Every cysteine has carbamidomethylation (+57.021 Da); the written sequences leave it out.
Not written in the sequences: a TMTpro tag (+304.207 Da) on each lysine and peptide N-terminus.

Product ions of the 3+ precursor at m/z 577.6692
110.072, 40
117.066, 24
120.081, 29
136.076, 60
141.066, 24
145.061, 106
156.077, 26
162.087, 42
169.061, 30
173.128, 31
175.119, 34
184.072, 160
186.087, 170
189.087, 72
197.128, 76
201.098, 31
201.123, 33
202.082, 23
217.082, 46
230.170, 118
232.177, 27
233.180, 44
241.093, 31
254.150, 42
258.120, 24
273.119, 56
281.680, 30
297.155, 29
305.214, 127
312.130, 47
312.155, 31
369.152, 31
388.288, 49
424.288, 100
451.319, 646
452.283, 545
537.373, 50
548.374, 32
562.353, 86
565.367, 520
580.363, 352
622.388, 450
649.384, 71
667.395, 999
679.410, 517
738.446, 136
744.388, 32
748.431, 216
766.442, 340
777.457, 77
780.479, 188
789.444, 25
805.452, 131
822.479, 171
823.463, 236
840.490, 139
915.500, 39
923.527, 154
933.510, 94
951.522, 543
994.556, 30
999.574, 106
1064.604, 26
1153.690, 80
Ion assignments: y1 +K = 451.319, y2 +E = 580.363, y3 +S = 667.395, y4 +I = 780.479, b1 +F = 452.283, b2 +I = 565.367, b3 +G = 622.388, b4 +G = 679.410, b5 +S = 766.442, b6 +G = 823.463, b7 +Q = 951.522, b8 +I = 1064.604, y2-H2O = 562.353, y2-H2O 2+ = 281.680, y3-H2O = 649.384, b5-H2O = 748.431, b6-H2O = 805.452, b7-H2O = 933.510, a1 = 424.288, a2 = 537.373, a5 = 738.446, a7 = 923.527, GS-CO internal = 117.066, GS internal = 145.061, IS-CO internal = 173.128, GGS-H2O internal = 184.072, GQ internal = 186.087, SE-CO internal = 189.087, IS internal = 201.123, GGS internal = 202.082, SE internal = 217.082, SGQ internal = 273.119, immonium F = 120.081, intact tag = 305.214
Sequence: FIGGSGQISEK
Confidence in the match: near certain
Molecular formula: C65[13C]14H129N15[15N]4O23 | Theoretical neutral mass: 1729.9860 Da | Matched intensity: 82% | Bonds covered: 10 of 10 | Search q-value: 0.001 | From protein: Amine oxidase (LOC103061946, A0A9F2WLM8) | Position in protein: 105-115 | Species: Python bivittatus | Observed mass: 1729.986 Da | Order not fixed by the main ion series: none

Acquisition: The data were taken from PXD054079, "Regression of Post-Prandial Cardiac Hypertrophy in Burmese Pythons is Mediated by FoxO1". The sample was taken from Python bivittatus. Conditions of this sample: material: heart ventricle tissue; mixed: pooled feeding timepoints (TMT multiplex). Protein digestion was performed with trypsin. Which instrument? Q Exactive HF-X. Multiply charged fragments may be listed at their singly charged m/z, since the data were charge-deconvoluted.